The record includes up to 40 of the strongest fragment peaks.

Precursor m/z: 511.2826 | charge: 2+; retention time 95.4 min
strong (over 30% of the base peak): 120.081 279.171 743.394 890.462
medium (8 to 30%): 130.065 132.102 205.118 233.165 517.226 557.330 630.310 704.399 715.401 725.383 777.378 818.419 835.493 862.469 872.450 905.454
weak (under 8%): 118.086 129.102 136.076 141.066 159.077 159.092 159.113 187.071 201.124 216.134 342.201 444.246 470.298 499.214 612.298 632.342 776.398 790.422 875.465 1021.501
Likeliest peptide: GESKDLLFI
Assignment confidence: 0.99
Formula: C47H76N10O15 | Calculated monoisotopic mass: 1020.5492 Da | Mass error: +1.5 ppm | Bond coverage: 5 of 8 | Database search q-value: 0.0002 | Source protein: DNA damage-binding protein 1 (DDB1, Q16531) | Organism: Homo sapiens
Peak labels:
y1: 132.102
y2: 279.171
y7: 835.493
b2: 187.071
b5: 517.226
b6: 630.310
b7: 743.394
b8: 890.462
b5-H2O: 499.214
b6-H2O: 612.298
b7-H2O: 725.383
b8-H2O: 872.450
a2: 159.077
a7: 715.401
a8: 862.469
internal SK: 216.134
internal DLL: 342.201
internal SKDL: 444.246
internal KDLL: 470.298
imm. F: 120.081

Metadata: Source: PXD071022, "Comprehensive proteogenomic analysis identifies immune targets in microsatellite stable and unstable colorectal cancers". This sample is of Homo sapiens origin. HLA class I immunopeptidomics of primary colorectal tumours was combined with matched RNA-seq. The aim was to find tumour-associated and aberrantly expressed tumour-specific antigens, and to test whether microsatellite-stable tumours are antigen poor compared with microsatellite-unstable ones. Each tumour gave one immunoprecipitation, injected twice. Which protease was used? None; the peptides were measured undigested. Data acquired on Orbitrap Ascend.